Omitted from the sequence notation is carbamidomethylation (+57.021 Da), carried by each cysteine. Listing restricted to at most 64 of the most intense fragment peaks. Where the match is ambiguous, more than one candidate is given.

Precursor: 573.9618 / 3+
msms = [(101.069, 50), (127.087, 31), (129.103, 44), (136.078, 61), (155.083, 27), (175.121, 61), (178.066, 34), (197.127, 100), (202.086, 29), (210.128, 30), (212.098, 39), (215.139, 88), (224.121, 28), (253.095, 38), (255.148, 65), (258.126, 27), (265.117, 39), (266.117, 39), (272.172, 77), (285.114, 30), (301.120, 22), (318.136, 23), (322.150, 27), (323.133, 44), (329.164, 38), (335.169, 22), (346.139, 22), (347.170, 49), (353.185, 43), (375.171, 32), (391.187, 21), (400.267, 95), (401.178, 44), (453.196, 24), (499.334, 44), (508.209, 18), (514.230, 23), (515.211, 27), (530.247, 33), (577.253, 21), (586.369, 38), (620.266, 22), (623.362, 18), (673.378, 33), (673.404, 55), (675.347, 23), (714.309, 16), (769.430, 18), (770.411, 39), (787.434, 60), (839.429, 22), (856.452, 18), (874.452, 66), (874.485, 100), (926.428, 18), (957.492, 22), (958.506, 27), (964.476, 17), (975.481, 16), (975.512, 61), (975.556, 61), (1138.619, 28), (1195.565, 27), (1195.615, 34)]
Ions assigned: y(1) +R 175.121; y(2) +P 272.172; y(3) +K 400.267; y(4) +V 499.334; y(5) +S 586.369; y(6) +S 673.404; y(7) +N 787.434; y(8) +S 874.485; y(9) +T 975.512; y(11) +GY 1195.615; y(13) 2+ +GP 675.347; y(2)-NH3 255.148; y(7)-H2O 769.430; y(7)-NH3 770.411; y(8)-H2O 856.452; y(9)-NH3 958.506; b(3)-H2O 353.185; a(2) 215.139; int GP-CO 127.087; int GP 155.083; int YT 265.117; int PGYTSN 620.266; imm(Y) 136.078
Best hit: ELQGPGYTSNSSVKPR
Reliability: 99%
Calculated monoisotopic mass: 1718.8588 Da | Cleavages seen: 11 of 15 | Source protein: Coiled-coil domain-containing protein 158 (Ccdc158, Q8CDI6) | Neutral mass: 1718.864 Da | Residues whose order the peaks leave open: E1-Q3, G4-P5, G6-Y7

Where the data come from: The sample analysed here came from Mus musculus. Experimental condition: material: testis; genotype: pAcr-EGFP transgenic; extract: anti-GFP immunoprecipitation. Digestion protease: trypsin. Data were collected on TripleTOF 5600.